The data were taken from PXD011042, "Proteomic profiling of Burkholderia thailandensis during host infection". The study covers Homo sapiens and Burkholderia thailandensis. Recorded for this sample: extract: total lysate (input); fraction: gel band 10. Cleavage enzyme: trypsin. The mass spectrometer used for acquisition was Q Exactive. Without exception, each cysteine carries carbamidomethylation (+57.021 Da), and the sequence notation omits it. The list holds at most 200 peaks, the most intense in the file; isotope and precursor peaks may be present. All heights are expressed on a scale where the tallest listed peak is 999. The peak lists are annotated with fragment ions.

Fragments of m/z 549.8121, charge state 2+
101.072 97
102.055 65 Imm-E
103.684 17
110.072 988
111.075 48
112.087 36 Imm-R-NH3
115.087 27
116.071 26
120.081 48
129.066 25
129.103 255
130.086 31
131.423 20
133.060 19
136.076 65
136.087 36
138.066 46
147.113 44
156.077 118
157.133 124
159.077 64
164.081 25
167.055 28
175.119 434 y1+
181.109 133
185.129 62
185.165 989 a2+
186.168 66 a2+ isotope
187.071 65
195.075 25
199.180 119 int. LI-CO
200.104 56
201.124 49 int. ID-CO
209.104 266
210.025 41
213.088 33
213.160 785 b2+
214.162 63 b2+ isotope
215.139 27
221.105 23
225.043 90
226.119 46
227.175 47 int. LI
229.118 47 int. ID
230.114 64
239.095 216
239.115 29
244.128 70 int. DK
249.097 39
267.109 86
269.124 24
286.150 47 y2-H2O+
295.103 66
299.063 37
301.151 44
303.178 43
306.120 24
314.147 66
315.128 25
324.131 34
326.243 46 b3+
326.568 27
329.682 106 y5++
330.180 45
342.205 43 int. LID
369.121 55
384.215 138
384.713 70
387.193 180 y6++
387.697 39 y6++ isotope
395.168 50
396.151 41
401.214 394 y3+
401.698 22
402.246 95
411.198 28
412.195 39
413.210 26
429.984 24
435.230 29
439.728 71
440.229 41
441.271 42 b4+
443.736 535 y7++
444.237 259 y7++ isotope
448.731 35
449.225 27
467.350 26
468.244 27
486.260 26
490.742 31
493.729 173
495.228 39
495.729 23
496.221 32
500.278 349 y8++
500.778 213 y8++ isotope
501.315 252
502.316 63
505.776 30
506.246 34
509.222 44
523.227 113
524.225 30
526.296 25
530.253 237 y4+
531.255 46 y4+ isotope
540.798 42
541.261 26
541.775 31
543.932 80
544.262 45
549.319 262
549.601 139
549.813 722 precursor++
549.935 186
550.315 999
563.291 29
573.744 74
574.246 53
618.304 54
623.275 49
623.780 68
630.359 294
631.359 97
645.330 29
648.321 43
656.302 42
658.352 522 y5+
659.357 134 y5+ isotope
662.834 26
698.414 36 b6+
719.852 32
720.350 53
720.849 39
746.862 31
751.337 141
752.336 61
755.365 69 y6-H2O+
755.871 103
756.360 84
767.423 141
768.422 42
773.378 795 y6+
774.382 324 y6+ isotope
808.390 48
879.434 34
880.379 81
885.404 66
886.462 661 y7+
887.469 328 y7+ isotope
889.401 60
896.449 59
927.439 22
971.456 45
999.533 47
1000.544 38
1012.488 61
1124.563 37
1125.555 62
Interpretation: VLIDKEPER - 99%
Calculated mass: 1097.6081 Da; Share of listed intensity explained: 48%; Bonds covered: 7 of 8; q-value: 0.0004; Protein's organism: Burkholderia thailandensis; Residues whose order the peaks leave open: P7-E8